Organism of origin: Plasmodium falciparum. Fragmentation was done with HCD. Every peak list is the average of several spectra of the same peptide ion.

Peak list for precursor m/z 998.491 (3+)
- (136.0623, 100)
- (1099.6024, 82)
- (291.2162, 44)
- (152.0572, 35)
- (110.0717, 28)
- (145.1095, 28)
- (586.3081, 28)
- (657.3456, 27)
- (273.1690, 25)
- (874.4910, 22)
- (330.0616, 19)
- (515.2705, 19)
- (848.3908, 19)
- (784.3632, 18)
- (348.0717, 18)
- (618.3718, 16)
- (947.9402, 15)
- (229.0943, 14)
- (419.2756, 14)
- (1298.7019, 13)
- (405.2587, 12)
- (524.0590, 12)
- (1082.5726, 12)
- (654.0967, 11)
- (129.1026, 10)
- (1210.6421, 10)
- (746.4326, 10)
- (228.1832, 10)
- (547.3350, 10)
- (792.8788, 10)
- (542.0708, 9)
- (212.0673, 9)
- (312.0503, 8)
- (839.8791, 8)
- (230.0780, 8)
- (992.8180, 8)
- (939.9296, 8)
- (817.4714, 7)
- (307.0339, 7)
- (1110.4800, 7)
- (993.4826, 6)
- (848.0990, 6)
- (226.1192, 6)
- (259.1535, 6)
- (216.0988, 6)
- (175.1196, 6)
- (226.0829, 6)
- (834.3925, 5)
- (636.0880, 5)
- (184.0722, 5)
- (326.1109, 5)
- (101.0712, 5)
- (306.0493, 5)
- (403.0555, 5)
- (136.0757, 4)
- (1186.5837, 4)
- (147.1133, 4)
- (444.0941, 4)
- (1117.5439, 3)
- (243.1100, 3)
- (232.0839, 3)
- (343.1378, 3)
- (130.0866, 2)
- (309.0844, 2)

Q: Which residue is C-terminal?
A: The residue is lysine (K).

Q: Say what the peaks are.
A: Imm-Q at 101.07, Imm-H at 110.07, intact tag at 145.11, internal SQ at 216.10, internal QP at 226.12, internal QN at 243.11, b1 at 273.17, y1 at 291.22, y2 at 419.28, b3 at 515.27, y3 at 547.34, b4 at 586.31, y4 at 618.37, b5 at 657.35, y5 at 746.43, b13 2+ at 784.36, y6 at 817.47, b14-NH3 2+ at 839.88, b14 2+ at 848.39, y7 at 874.49, b16 2+ at 947.94, precursor-NH3 3+ at 992.82, y9-NH3 at 1082.57, y9 at 1099.60, y10-NH3 at 1210.64, y11 at 1298.70

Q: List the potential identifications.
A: [iTRAQ4plex]-QQNAASQANQMNHQAQPQGAQAQQK[iTRAQ4plex]
ID confidence: confident

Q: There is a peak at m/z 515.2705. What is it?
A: For m/z 515.2705, the assignment is b3: the first 3 residues (QQN), charge 1+.

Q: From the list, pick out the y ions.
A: y1, y2, y3, y4, y5, y6, y7, y9 and y11.